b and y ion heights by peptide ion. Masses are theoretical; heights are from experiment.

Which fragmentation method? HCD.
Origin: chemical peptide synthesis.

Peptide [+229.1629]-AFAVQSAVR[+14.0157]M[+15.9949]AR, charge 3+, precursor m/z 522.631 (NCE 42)
- 175.119/31 <y1>
- 246.156/16 <y2>
- 301.207/20 <b1>
- 448.276/42 <b2>
- 519.313/100 <b3>
- 587.351/3 <b9^2>
- 618.381/43 <b4>
- 746.440/8 <b5>
- 833.472/4 <b6>
- 904.509/6 <b7>
- 1003.577/5 <b8>

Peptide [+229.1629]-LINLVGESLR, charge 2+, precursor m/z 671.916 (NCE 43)
- 175.119/91 <y1>
- 288.203/13 <y2>
- 343.254/100 <b1>
- 375.235/48 <y3>
- 456.338/39 <b2>
- 504.278/4 <y4>
- 561.299/19 <y5>
- 570.381/87 <b3>
- 660.367/16 <y6>
- 683.465/69 <b4>
- 773.452/12 <y7>
- 782.534/24 <b5>
- 839.555/15 <b6>
- 887.495/27 <y8>
- 968.598/13 <b7>
- 1000.579/32 <y9>
- 1055.630/6 <b8>

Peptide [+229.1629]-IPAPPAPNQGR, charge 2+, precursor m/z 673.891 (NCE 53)
- 175.119/52 <y1>
- 232.140/20 <y2>
- 286.151/15 <y5^2>
- 343.254/100 <b1>
- 360.199/16 <y3>
- 370.196/4 <y7^2>
- 418.722/2 <y8^2>
- 440.307/17 <b2>
- 474.242/9 <y4>
- 511.344/48 <b3>
- 571.295/45 <y5>
- 608.397/2 <b4>
- 642.332/13 <y6>
- 739.385/26 <y7>
- 836.437/12 <y8>
- 907.474/2 <y9>
- 1004.527/5 <y10>

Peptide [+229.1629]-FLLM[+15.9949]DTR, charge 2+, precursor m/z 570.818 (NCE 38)
- 175.119/8 <y1>
- 276.167/100 <y2>
- 377.239/9 <b1>
- 490.323/8 <b2>
- 603.407/5 <b3>
- 865.469/2 <b5>

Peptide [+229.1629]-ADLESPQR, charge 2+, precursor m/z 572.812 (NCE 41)
- 175.119/87 <y1>
- 301.207/19 <b1>
- 303.178/4 <y2>
- 365.198/2 <y6^2>
- 400.230/23 <y3>
- 416.234/100 <b2>
- 487.262/72 <y4>
- 529.318/41 <b3>
- 616.305/7 <y5>
- 658.361/94 <b4>
- 729.389/70 <y6>
- 745.393/72 <b5>
- 844.416/13 <y7>

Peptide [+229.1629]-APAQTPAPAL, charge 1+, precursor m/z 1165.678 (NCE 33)
- 203.139/1 <y2>
- 300.192/50 <y3>
- 301.207/61 <b1>
- 371.229/5 <y4>
- 398.260/7 <b2>
- 468.282/30 <y5>
- 469.297/22 <b3>
- 597.356/80 <b4>
- 697.388/2 <y7>
- 698.403/100 <b5>
- 795.456/3 <b6>
- 865.478/20 <y9>
- 866.493/41 <b7>
- 1034.583/8 <b9>

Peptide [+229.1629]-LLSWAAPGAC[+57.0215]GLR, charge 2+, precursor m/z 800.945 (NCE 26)
- 175.119/6 <y1>
- 343.254/20 <b1>
- 345.224/1 <y3>
- 456.338/17 <b2>
- 543.370/11 <b3>
- 729.450/7 <b4>
- 730.366/17 <y7>
- 800.487/100 <b5>
- 871.524/19 <b6>
- 1058.520/6 <y10>
- 1096.635/1 <b9>
- 1145.552/9 <y11>
- 1258.636/9 <y12>
- 1426.771/2 <b12>

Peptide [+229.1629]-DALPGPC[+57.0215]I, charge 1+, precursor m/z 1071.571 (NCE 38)
- 292.133/14 <y2>
- 345.197/46 <b1>
- 389.185/29 <y3>
- 416.234/100 <b2>
- 446.207/11 <y4>
- 529.318/45 <b3>
- 543.260/26 <y5>
- 626.371/4 <b4>
- 656.344/1 <y6>
- 683.393/5 <b5>

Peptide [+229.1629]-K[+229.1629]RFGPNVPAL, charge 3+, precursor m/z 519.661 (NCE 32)
- 132.102/10 <y1>
- 203.139/4 <y2>
- 300.192/43 <y3>
- 399.260/2 <y4>
- 474.313/1 <b4^2>
- 579.861/63 <b6^2>
- 629.395/100 <b7^2>
- 677.922/5 <b8^2>
- 713.440/31 <b9^2>

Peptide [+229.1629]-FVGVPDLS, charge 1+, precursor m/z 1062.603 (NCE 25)
- 377.239/8 <b1>
- 431.214/5 <y4>
- 476.307/16 <b2>
- 533.328/17 <b3>
- 632.397/100 <b4>
- 686.372/2 <y7>
- 844.477/23 <b6>
- 957.561/13 <b7>

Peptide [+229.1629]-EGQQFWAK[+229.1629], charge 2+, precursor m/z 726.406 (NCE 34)
- 359.213/72 <b1>
- 376.276/100 <y1>
- 416.234/31 <b2>
- 447.313/93 <y2>
- 544.293/61 <b3>
- 633.392/83 <y3>
- 672.351/81 <b4>
- 780.461/61 <y4>
- 819.420/86 <b5>
- 908.519/28 <y5>
- 1005.499/47 <b6>
- 1036.578/5 <y6>
- 1076.536/41 <b7>
- 1093.599/58 <y7>

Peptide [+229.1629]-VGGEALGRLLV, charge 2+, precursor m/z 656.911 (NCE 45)
- 118.086/4 <y1>
- 231.170/29 <y2>
- 329.239/32 <b1>
- 386.260/15 <b2>
- 443.282/12 <b3>
- 485.288/34 <b8^2>
- 500.355/6 <y4>
- 541.830/6 <b9^2>
- 557.377/12 <y5>
- 572.324/77 <b4>
- 643.361/100 <b5>
- 670.461/6 <y6>
- 741.498/29 <y7>
- 756.445/30 <b6>
- 813.467/22 <b7>
- 927.562/9 <y9>
- 984.584/39 <y10>

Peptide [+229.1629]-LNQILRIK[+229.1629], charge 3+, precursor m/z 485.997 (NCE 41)
- 343.254/25 <b1>
- 376.276/65 <y1>
- 457.297/43 <b2>
- 484.316/14 <b6^2>
- 489.360/54 <y2>
- 557.369/43 <y7^2>
- 585.356/100 <b3>
- 645.461/4 <y3>
- 698.440/36 <b4>
- 758.545/6 <y4>
- 811.524/12 <b5>
- 1113.731/7 <y7>